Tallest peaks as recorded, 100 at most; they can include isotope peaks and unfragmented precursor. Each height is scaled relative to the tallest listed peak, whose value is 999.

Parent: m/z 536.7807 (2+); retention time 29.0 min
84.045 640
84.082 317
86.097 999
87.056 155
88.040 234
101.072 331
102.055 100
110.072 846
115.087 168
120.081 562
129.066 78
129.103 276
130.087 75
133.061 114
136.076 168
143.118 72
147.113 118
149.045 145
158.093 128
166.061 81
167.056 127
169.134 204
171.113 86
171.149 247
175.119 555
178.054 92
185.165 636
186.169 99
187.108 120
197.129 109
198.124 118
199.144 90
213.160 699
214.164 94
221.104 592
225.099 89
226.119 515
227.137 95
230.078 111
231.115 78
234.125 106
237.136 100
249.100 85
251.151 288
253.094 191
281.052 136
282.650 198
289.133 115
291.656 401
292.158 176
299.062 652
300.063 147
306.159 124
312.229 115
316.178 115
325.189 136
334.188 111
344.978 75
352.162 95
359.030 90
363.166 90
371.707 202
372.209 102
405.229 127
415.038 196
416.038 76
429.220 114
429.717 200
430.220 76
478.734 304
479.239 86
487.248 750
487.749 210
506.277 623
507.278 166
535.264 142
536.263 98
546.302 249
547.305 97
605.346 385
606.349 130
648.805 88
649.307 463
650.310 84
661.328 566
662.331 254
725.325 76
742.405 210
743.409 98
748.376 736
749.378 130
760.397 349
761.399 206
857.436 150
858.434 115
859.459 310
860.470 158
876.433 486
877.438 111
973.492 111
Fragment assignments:
y8^2	487.248
y6	748.376
Imm-Q-NH3	84.045
y1	175.119
y7	876.433
y5	649.307
Imm-Q	101.072
y8-NH3^2	478.734
y8^2 iso1	487.749
a2	169.134
y7-H2O^2	429.717
Imm-N	87.056
b3	325.189
y6 iso1	749.378
y1-NH3	158.093
y8	973.492
y7 iso1	877.438
b2	197.129
y8-NH3^2 iso1	479.239
y5 iso1	650.310
y3-H2O	430.220
Best candidate: VPQVNSSWR
Certainty: 0.99
Calculated mass: 1071.5461 Da; Error: +0.7 ppm; Share of listed intensity explained: 26%; Source protein: Acetyltransferase component of pyruvate dehydrogenase complex (FUG_LOCUS416559, A0A2H3GBH7); Residues: 299-307; Protein's organism: Gibberella zeae

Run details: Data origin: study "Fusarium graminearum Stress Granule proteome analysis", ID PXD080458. The sample under study is from Fusarium graminearum. Experimental condition: extract: stress granule-enriched fraction. Digestion was done with trypsin. The spectra were recorded on Q Exactive.